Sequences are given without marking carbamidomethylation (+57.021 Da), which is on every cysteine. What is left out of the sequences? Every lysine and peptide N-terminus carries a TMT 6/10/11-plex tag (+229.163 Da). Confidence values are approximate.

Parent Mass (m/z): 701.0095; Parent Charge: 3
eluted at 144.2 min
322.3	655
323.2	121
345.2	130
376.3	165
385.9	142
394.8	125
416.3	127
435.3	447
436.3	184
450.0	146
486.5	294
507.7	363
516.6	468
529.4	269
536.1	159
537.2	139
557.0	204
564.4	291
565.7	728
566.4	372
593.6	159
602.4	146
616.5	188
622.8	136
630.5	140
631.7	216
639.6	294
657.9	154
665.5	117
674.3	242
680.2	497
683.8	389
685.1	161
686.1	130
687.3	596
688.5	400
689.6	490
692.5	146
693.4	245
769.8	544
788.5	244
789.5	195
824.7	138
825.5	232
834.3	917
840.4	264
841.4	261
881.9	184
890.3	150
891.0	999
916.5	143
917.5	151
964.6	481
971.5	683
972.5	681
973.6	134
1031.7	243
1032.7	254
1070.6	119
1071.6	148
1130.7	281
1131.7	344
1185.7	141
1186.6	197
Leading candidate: GEISATQDVMM[Oxidation]EEIFR - 70%; alternatively GEISATQDVM[Oxidation]MEEIFR - 25%
The fragments leave the site open.
Protein match: Bleomycin hydrolase (BLMH, Q13867); Location: 203-218; Precursor neutral mass: 2100.007 Da
Peak identities, taking the likeliest candidate:
322.3	655 <y2>
323.2	121 <unknown>
345.2	130 <unknown>
376.3	165 <unknown>
385.9	142 <unknown>
394.8	125 <unknown>
416.3	127 <b2>
435.3	447 <y3>
436.3	184 <y3 13C>
450.0	146 <unknown>
486.5	294 <y7++>
507.7	363 <unknown>
516.6	468 <b8++>
529.4	269 <b3>
536.1	159 <y8++>
537.2	139 <unknown>
557.0	204 <b9-H2O++>
564.4	291 <y4>
565.7	728 <b9++>
566.4	372 <unknown>
593.6	159 <y9++>
602.4	146 <unknown>
616.5	188 <b4>
622.8	136 <unknown>
630.5	140 <unknown>
631.7	216 <b10++>
639.6	294 <unknown>
657.9	154 <unknown>
665.5	117 <unknown>
674.3	242 <unknown>
680.2	497 <unknown>
683.8	389 <unknown>
685.1	161 <unknown>
686.1	130 <unknown>
687.3	596 <b5>
688.5	400 <unknown>
689.6	490 <unknown>
692.5	146 <unknown>
693.4	245 <y5>
769.8	544 <b12++>
788.5	244 <b6>
789.5	195 <unknown>
824.7	138 <unknown>
825.5	232 <unknown>
834.3	917 <b13++>
840.4	264 <y6>
841.4	261 <unknown>
881.9	184 <unknown>
890.3	150 <unknown>
891.0	999 <unknown>
916.5	143 <b7>
917.5	151 <unknown>
964.6	481 <unknown>
971.5	683 <y7>
972.5	681 <unknown>
973.6	134 <unknown>
1031.7	243 <b8>
1032.7	254 <unknown>
1070.6	119 <y8>
1071.6	148 <unknown>
1130.7	281 <b9>
1131.7	344 <unknown>
1185.7	141 <y9>
1186.6	197 <unknown>

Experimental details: Species: Homo sapiens. Enzyme used for proteolysis: trypsin. Tandem mass spectra were obtained on Orbitrap Fusion Lumos by means of CID fragmentation. Low-resolution MS/MS; allow 0.5 m/z on fragment masses.